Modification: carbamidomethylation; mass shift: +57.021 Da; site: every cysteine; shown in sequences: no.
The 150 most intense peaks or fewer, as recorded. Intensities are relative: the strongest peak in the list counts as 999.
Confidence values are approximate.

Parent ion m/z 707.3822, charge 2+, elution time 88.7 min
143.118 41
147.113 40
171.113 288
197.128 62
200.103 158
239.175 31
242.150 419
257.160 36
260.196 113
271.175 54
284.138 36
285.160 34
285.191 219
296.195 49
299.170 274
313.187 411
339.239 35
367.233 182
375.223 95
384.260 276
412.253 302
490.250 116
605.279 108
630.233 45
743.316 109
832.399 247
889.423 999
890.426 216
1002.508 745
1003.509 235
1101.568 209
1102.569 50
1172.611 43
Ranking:
1. LGAAVIGGGIDDDLK | firm
Calculated monoisotopic mass: 1412.7511 Da
Error: -0.9 ppm
Explained intensity: 89%
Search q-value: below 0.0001
From protein: Peptidase M16C associated domain-containing protein (CHLRE_01g020918v5, A0A2K3E651)
Order not shown by the fragments: L1-G2, G8-I10
Ions assigned:
a(2) 143.118
y(1) 147.113
b(2) 171.113
int(GAA) 200.103
b(3) 242.150
y(2) 260.196
a(4) 285.191
int(GAAV) 299.170
b(4) 313.187
y(3) 375.223
a(5) 384.260
b(5) 412.253
y(4) 490.250
y(5) 605.279
y(8) 832.399
y(9) 889.423
y(9) isotope 890.426
y(10) 1002.508
y(10) isotope 1003.509
y(11) 1101.568
y(11) isotope 1102.569
y(12) 1172.611

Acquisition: The sample is from Chlamydomonas reinhardtii. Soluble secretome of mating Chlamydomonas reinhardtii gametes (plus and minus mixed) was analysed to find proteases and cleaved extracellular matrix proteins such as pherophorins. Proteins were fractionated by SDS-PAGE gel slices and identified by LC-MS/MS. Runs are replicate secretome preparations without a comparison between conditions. Sample conditions: material: soluble secretome of mating gametes; extract: SDS-PAGE gel slice, tryptic digest. The enzyme used for digestion was trypsin. Note that the instrument was Orbitrap Fusion.